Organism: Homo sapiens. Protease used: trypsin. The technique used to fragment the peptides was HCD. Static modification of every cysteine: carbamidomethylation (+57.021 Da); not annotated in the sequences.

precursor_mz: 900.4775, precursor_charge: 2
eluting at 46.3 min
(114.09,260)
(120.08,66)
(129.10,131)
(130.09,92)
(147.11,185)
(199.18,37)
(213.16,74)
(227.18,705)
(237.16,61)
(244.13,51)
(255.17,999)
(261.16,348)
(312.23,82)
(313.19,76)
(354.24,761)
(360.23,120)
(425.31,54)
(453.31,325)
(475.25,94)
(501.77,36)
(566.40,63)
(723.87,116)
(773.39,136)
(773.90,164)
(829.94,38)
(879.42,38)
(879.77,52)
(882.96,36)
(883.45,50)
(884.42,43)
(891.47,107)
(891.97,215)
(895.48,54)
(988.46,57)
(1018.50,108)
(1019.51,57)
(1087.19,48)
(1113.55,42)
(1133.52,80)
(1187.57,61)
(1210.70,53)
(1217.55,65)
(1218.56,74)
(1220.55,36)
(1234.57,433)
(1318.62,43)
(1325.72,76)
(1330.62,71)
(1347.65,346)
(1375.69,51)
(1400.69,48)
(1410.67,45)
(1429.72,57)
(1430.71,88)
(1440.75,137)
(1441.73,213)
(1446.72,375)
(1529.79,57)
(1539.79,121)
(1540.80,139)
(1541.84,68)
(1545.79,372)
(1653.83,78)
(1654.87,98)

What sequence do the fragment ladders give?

The precursor's neutral mass is 1798.940 Da, given m/z 900.4775 and charge 2+.

The y-ion series, read from the C-terminus, with a start of 19.018 (water plus a proton):
y1 147.11: +128.09 = K
y2 261.16: +114.05 = N
y3 360.23: +99.07 = V
y4 475.25: +115.02 = D
y? 1018.50: +543.25 = an unread stretch
y? 1133.52: +115.02 = D
y? 1234.57: +101.05 = T
y? 1347.65: +113.08 = L/I
y? 1446.72: +99.07 = V
y? 1545.79: +99.07 = V
Final y -> MH+: 254.16 = an unread stretch

For the b series, read from the N-terminus and start from a proton (1.007):
b? 255.17: +254.16 = an unread stretch
b? 354.24: +99.07 = V
b? 453.31: +99.07 = V
b? 566.40: +113.09 = L/I
b? 1210.70: +644.30 = an unread stretch
b? 1325.72: +115.02 = D
b? 1440.75: +115.03 = D
From the end of the b ladder to the whole peptide (MH+, less water): 341.19 = an unread stretch

Across the two ladders, b 1210.70 to the complement of y 1018.50: 428.25 = an unread stretch

Together the steps give <gap 254.16>VVLTD<gap 428.25>DDVNK, with each open stretch written as its mass. Read L as L or I.

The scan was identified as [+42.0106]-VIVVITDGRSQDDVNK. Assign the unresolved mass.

[+42.0106]-VI accounts for the 254.16 gap (calc. 254.163).
GRSQ accounts for the 428.25 gap (calc. 428.213).
Its calculated mass is 1798.942 Da, and the precursor gives 1798.940.

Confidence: 99%
Peak annotations:
114.09,a1
129.10,y1-H2O
130.09,y1-NH3
147.11,y1
213.16,IV internal
227.18,a2
237.16,b2-H2O
244.13,y2-NH3
255.17,b2
261.16,y2
312.23,IVV internal
354.24,b3
360.23,y3
425.31,a4
453.31,b4
475.25,y4
566.40,b5
723.87,y13²⁺
773.39,y14²⁺
773.90,y14²⁺ M+1
829.94,y15²⁺
891.47,parent-H2O²⁺
891.97,parent-NH3²⁺
1018.50,y9
1133.52,y10
1210.70,b11
1217.55,y11-NH3
1218.56,y11-NH3 M+1
1234.57,y11
1325.72,b12
1330.62,y12-NH3
1347.65,y12
1429.72,y13-NH3
1430.71,y13-NH3 M+1
1440.75,b13
1446.72,y13
1539.79,b14
1540.80,b14 M+1
1545.79,y14
1653.83,b15